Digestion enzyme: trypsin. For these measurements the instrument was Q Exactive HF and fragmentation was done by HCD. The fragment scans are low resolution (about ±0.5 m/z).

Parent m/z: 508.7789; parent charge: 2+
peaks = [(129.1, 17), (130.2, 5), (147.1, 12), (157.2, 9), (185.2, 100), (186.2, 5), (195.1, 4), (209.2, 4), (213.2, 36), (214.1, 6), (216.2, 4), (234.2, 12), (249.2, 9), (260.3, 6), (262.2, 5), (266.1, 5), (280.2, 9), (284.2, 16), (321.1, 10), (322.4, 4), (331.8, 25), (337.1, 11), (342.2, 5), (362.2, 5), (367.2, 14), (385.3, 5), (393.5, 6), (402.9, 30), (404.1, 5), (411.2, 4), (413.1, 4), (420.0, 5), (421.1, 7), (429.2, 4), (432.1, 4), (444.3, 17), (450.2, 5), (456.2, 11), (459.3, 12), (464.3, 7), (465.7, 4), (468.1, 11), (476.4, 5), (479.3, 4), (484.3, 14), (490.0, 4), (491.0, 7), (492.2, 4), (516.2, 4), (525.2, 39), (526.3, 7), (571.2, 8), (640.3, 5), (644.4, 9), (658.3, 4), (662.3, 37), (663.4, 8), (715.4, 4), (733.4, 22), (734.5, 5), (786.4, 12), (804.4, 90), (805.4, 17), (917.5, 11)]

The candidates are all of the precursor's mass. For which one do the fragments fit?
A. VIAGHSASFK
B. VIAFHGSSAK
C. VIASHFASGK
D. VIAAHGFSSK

Choice D (VIAAHGFSSK). For the b and y ions, the match counts are 10 for A, 9 for B, 10 for C and 16 for D.

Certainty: 0.99
Peak annotations: 129.1: y1-H2O+, 147.1: y1+, 185.2: a2+, 195.1: b2-H2O+, 213.2: b2+, 216.2: y2-H2O+, 234.2: y2+, 284.2: b3+, 321.1: y3+, 331.8: y6++, 337.1: b4-H2O+, 367.2: y7++, 402.9: y8++, 459.3: y9++, 464.3: a5+, 468.1: y4+, 525.2: y5+, 526.3: y5+ isotope, 644.4: y6-H2O+, 662.3: y6+, 663.4: y6+ isotope, 715.4: y7-H2O+, 733.4: y7+, 734.5: y7+ isotope, 786.4: y8-H2O+, 804.4: y8+, 805.4: y8+ isotope, 917.5: y9+